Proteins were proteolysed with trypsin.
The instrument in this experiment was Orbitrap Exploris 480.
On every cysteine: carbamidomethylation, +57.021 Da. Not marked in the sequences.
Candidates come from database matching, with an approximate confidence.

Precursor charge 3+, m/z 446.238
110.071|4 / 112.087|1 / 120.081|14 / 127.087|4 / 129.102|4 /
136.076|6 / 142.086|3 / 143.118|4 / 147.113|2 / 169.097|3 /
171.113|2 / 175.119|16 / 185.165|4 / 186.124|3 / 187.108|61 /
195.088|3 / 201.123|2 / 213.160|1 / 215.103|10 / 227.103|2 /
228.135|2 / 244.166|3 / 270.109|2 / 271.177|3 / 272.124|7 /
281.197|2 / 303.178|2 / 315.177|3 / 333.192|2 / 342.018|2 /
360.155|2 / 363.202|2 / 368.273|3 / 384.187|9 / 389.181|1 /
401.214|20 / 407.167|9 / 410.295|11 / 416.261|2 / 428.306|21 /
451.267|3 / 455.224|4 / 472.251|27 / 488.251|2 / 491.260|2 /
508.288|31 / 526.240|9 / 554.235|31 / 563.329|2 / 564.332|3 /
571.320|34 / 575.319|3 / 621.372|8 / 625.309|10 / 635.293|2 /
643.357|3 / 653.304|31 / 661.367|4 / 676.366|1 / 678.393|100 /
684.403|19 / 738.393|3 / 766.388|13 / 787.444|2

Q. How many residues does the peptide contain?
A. Residue count: 12.

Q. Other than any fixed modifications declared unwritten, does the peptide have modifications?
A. None.

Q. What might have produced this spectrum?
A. HGPDFVLVAPER (prob. 99%)

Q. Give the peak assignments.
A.
175.119: y1
401.214: y3
472.251: y4
571.320: y5
684.403: y6
195.088: b2
407.167: b4
554.235: b5
653.304: b6
766.388: b7
384.187: y3-17
455.224: y4-17
635.293: b6-18
526.240: a5
625.309: a6
738.393: a7
270.109: int(GPD)
360.155: int(PDF)
110.071: Imm-H
112.087: Imm-R-17
120.081: Imm-F

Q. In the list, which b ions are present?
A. b2, b4, b5, b6 and b7.